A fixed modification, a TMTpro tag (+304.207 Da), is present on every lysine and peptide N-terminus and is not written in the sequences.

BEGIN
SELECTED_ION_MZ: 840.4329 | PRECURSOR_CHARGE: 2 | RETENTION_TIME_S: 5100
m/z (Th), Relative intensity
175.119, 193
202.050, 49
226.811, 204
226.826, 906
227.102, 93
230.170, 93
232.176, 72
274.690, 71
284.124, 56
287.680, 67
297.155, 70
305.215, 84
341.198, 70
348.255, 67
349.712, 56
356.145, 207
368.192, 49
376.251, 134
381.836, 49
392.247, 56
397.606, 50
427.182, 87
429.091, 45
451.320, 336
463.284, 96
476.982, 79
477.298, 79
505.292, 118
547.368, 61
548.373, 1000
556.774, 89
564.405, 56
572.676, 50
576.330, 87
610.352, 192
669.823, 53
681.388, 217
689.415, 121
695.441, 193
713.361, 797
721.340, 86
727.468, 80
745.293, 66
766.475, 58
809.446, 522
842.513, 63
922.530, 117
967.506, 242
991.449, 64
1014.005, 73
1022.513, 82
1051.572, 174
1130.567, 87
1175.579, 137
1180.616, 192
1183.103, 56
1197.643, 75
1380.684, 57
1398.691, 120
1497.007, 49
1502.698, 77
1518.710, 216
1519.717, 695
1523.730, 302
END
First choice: AEALYDYFVER
Reliability: 99%
PTMs: only the fixed ones
Chemical formula: C72[13C]7H115N15[15N]2O23
Calculated monoisotopic mass: 1678.8527 Da
Precursor error: -0.9 ppm
Backbone bonds with an ion: 7 of 10
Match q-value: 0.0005
Order taken from the database: Y5-D6, F8-E10
Peak identities:
175.12	y1
305.22	tag ion
348.26	a1
376.25	b1
477.30	a2
505.29	b2
576.33	b3
689.42	b4
713.36	y5
967.51	b6
991.45	y7
1130.57	b7
1175.58	y9

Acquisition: The digest was prepared with trypsin. Tandem mass spectra were obtained on Orbitrap Fusion Lumos.